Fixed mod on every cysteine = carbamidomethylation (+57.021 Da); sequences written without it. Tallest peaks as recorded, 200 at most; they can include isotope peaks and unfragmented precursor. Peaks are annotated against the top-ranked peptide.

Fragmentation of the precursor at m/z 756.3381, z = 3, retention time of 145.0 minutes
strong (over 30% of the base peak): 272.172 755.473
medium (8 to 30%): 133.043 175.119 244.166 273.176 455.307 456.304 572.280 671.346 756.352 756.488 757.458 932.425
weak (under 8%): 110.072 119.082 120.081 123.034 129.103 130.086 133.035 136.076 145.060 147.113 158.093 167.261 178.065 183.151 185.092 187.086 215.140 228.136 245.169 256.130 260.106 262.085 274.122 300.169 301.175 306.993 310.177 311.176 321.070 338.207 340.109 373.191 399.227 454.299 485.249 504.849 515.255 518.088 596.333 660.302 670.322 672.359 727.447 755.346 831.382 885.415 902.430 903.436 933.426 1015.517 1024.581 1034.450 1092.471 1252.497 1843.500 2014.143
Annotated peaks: y1 175.119, y2 272.172, y5 515.255, y6 572.280, y7 671.346, y8 831.382, y9 932.425, y10 1092.471, y11 1252.497, b8 902.430, b9 1015.517, y1-NH3 158.093, b3-H2O 338.207, b4-H2O 485.249, b6-H2O 670.322, b8-NH3 885.415, a2 215.140, int VGA 228.136, int CV 260.106, int M[Oxidation]N 262.085, int IC 274.122, int CC 321.070, int VIC 373.191, int ADVI 399.227, imm C(cam) 133.043, y2 M+1 273.176, b8 M+1 903.436, y9 M+1 933.426
Top candidate: ELLM[Oxidation]NADVICCTCVGAGDPR (confidence 99%)
Calculated monoisotopic mass: 2265.9850 Da | Precursor error: +3.3 ppm | Explained intensity: 53% | Cleavages seen: 10 of 19 | Measured neutral mass: 2265.992 Da | Residues whose order the peaks leave open: E1-V8, A16-D18

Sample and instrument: The material is from Homo sapiens. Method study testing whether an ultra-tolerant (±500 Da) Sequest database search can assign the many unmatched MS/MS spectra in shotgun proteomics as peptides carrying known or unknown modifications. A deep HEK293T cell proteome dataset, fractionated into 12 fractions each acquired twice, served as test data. Conditions of this sample: strain: HEK293T; material: cells; method: Q Exactive, data-dependent MS/MS. The protein sample was treated with trypsin for digestion. MS2 fragmentation method: HCD.